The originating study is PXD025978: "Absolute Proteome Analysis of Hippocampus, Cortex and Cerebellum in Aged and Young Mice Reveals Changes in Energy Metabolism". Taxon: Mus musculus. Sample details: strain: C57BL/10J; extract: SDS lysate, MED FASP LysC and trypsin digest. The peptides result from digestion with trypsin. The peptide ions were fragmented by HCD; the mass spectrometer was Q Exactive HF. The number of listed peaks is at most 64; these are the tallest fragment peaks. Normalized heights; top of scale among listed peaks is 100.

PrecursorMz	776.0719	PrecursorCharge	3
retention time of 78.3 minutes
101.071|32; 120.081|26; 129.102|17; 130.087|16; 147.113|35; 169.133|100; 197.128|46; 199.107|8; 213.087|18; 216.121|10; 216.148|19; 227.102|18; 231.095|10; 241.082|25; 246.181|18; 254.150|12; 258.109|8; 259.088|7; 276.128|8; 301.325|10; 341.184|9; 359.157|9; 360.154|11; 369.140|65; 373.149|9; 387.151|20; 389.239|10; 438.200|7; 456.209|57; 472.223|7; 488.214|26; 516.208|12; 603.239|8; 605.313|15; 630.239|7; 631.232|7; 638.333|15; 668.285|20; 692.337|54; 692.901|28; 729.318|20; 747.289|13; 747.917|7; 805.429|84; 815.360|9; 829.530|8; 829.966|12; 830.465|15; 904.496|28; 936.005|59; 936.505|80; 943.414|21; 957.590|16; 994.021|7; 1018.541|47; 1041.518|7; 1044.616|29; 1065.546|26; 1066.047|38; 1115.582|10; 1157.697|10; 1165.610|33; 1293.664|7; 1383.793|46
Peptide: PVGSDPDFQPELSGAGSRLAVVK
Confidence in the match: 0.99
Modifications: none; Chemical formula: C102H164N28O34; Theoretical neutral mass: 2325.1965 Da; Precursor error: -1.1 ppm; Explained intensity: 59%; Protein: Thioredoxin-like protein 1 (Txnl1, Q8CDN6); Location: 6-28; Taxon: Mus musculus; Precursor neutral mass: 2325.194 Da; Order not fixed by the main ion series: P1-V2, P6-D7, P10-E11, G14-A15, G16-V21
Fragment assignments:
101.071|32 [Imm-Q]; 120.081|26 [Imm-F]; 129.102|17 [y1-H2O]; 130.087|16 [y1-NH3]; 147.113|35 [y1]; 169.133|100 [a2]; 197.128|46 [b2]; 199.107|8 [internal PE-CO]; 213.087|18 [internal DP]; 216.121|10 [?]; 216.148|19 [?]; 227.102|18 [internal PE]; 231.095|10 [?]; 241.082|25 [?]; 246.181|18 [y2]; 254.150|12 [b3]; 258.109|8 [?]; 259.088|7 [?]; 276.128|8 [?]; 301.325|10 [?]; 341.184|9 [b4]; 359.157|9 [internal VGSD]; 360.154|11 [internal PDF]; 369.140|65 [?]; 373.149|9 [?]; 387.151|20 [?]; 389.239|10 [?]; 438.200|7 [b5-H2O]; 456.209|57 [b5]; 472.223|7 [?]; 488.214|26 [internal PDFQ]; 516.208|12 [?]; 603.239|8 [?]; 605.313|15 [?]; 630.239|7 [?]; 631.232|7 [?]; 638.333|15 [?]; 668.285|20 [b7]; 692.337|54 [?]; 692.901|28 [?]; 729.318|20 [?]; 747.289|13 [?]; 747.917|7 [y15-NH3^2]; 805.429|84 [?]; 815.360|9 [b8]; 829.530|8 [y8]; 829.966|12 [y16^2]; 830.465|15 [y16^2 isotope]; 904.496|28 [?]; 936.005|59 [y18^2]; 936.505|80 [y18^2 isotope]; 943.414|21 [b9]; 957.590|16 [y10]; 994.021|7 [?]; 1018.541|47 [?]; 1041.518|7 [?]; 1044.616|29 [y11]; 1065.546|26 [y21^2]; 1066.047|38 [y21^2 isotope]; 1115.582|10 [?]; 1157.697|10 [y12]; 1165.610|33 [?]; 1293.664|7 [?]; 1383.793|46 [y14]